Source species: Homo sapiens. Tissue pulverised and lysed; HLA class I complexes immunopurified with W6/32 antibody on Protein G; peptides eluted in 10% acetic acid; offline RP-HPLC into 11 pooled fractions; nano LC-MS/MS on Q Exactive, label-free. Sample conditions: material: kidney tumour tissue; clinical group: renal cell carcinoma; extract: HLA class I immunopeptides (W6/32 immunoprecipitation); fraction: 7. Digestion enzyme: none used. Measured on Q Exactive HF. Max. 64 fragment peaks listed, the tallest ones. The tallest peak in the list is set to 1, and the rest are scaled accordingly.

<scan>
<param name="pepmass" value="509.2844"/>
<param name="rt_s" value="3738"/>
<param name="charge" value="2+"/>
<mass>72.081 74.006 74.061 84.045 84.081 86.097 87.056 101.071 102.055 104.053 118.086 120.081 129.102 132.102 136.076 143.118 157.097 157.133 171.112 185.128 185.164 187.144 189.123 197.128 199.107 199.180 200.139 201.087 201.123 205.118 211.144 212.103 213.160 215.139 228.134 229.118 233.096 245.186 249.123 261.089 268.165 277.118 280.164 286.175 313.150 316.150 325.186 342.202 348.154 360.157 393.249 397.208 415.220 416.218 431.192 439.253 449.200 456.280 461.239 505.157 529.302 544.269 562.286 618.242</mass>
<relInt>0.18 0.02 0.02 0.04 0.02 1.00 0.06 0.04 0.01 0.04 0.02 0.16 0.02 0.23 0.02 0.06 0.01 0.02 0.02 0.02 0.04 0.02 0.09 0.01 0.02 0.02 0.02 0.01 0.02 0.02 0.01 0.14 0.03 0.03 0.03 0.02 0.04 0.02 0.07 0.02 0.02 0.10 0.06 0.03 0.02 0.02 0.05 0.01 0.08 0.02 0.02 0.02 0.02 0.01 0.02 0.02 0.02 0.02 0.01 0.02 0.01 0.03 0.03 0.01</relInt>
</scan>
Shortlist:
- FEALTPNLL	confident, 99%
Modifications: none | Share of listed intensity explained: 71% | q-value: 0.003 | From protein: RNA cytidine acetyltransferase (NAT10, Q9H0A0) | Species: Homo sapiens | Observed mass: 1016.554 Da
Explained peaks:
ion	m/z
y1 +L	132.102
y2 +L	245.186
y4 +PN	456.280
b2 +FE	277.118
b3 +A	348.154
b4 +L	461.239
b5 +T	562.286
y3-NH3	342.202
y4-NH3	439.253
a2	249.123
AL-CO internal	157.133
TP-CO internal	171.112
AL internal	185.128
LT-CO internal	187.144
LT-H2O internal	197.128
TP internal	199.107
NL-CO internal	200.139
EA internal	201.087
PN internal	212.103
LT internal	215.139
NL internal	228.134
ALT-H2O internal	268.165
ALT internal	286.175
TPN internal	313.150
PNL internal	325.186
EALT internal	415.220
imm T	74.061
imm E-H2O	84.045
imm L/I	86.097
imm N	87.056
imm E	102.055
imm F	120.081